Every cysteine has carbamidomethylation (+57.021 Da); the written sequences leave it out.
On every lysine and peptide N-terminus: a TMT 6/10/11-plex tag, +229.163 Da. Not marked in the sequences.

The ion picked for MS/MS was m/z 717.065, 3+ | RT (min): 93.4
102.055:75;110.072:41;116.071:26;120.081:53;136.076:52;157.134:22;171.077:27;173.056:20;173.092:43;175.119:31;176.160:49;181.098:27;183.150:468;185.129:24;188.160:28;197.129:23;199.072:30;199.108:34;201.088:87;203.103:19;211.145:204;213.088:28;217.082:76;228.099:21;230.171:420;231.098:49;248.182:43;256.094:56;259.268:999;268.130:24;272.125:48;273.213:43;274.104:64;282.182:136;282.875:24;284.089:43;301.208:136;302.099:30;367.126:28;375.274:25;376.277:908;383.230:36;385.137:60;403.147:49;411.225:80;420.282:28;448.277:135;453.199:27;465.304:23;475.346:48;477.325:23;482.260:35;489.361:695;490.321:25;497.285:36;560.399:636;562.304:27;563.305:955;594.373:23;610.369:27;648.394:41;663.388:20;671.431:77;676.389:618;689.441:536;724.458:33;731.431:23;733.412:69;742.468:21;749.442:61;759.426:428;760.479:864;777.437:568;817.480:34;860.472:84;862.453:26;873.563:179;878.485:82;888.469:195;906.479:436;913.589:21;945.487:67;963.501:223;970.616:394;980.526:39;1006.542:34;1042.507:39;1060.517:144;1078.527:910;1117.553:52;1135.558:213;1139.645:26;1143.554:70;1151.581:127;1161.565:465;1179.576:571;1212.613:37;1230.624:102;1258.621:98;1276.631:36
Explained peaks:
- 376.277: y1 +K
- 489.361: y2 +L
- 560.399: y3 +A
- 689.441: y4 +E
- 760.479: y5 +A
- 873.563: y6 +I
- 970.616: y7 +P
- 301.208: b1 +A
- 448.277: b2 +F
- 563.305: b3 +D
- 676.389: b4 +L
- 777.437: b5 +T
- 906.479: b6 +E
- 963.501: b7 +G
- 1078.527: b8 +D
- 1179.576: b9 +T
- 1276.631: b10 +P
- 671.431: y4-H2O
- 742.468: y5-H2O
- 759.426: b5-H2O
- 888.469: b6-H2O
- 945.487: b7-H2O
- 1060.517: b8-H2O
- 1161.565: b9-H2O
- 1258.621: b10-H2O
- 273.213: a1
- 420.282: a2
- 648.394: a4
- 749.442: a5
- 878.485: a6
- 1151.581: a9
- 157.134: int(IA-CO)
- 173.056: int(GD)
- 173.092: int(AE-CO)
- 181.098: int(TP-H2O)
- 183.150: int(PI-CO)
- 185.129: int(IA)
- 199.072: int(DT-H2O)
- 199.108: int(TP)
- 201.088: int(AE)
- 203.103: int(TE-CO)
- 211.145: int(PI)
- 213.088: int(TE-H2O)
- 217.082: int(DT)
- 231.098: int(TE)
- 256.094: int(GDT-H2O)
- 272.125: int(AEA)
- 274.104: int(GDT)
- 282.182: int(PIA)
- 284.089: int(EGD-H2O)
- 302.099: int(EGD)
- 383.230: int(TPIA)
- 403.147: int(TEGD)
- 411.225: int(PIAE)
- 482.260: int(PIAEA)
- 102.055: E immonium
- 120.081: F immonium
- 230.171: tag ion
Sequence: AFDLTEGDTPIAEALK (prob. 99%)
Theoretical neutral mass: 2148.1720 Da
Bond coverage: 15 of 15
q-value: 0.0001

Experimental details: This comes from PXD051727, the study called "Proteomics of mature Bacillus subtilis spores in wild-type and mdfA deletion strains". This sample is of Bacillus subtilis PY79 origin. Sample conditions: strain: PY79; material: mature spores; extract: high pH reversed-phase peptide fraction; fraction: 3. Digest: trypsin. The instrument used was Orbitrap Fusion.